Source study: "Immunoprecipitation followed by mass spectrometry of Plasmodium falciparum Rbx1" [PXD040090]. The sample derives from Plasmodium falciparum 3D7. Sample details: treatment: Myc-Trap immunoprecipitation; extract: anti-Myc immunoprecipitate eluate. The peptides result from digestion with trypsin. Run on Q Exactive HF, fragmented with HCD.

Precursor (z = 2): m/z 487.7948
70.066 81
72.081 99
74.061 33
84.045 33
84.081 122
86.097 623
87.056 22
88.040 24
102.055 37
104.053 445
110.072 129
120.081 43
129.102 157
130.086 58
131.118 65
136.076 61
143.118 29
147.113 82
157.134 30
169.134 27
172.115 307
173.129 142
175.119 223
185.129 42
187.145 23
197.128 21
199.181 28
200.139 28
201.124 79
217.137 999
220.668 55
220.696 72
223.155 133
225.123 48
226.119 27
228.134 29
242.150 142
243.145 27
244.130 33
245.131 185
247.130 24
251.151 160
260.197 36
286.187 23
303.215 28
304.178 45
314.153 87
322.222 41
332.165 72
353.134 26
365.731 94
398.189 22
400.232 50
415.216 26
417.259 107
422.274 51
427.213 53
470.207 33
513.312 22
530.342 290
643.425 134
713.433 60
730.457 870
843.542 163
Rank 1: MLSIINKR [99%]
Modified residues: none | Precursor mass error: +0.8 ppm | Explained intensity: 68% | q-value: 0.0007 | From protein: Heat shock protein 90, putative (PF3D7_1443900, Q8IL32) | Precursor neutral mass: 973.575 Da | Order taken from the database: none
Assignments: imm. K-NH3 at 84.081 | imm. L/I at 86.097 | imm. N at 87.056 | imm. M at 104.053 | internal-LS-CO at 173.129 | y1 at 175.119 | internal-IN-CO at 200.139 | internal-LS at 201.124 | a2 at 217.137 | internal-IN at 228.134 | internal-NK at 243.145 | b2 at 245.131 | y2-NH3 at 286.187 | y2 at 303.215 | b3-H2O at 314.153 | b3 at 332.165 | y6++ at 365.731 | y3-NH3 at 400.232 | y3 at 417.259 | y7++ at 422.274 | y4-NH3 at 513.312 | y4 at 530.342 | y5 at 643.425 | y6-NH3 at 713.433 | y6 at 730.457 | y7 at 843.542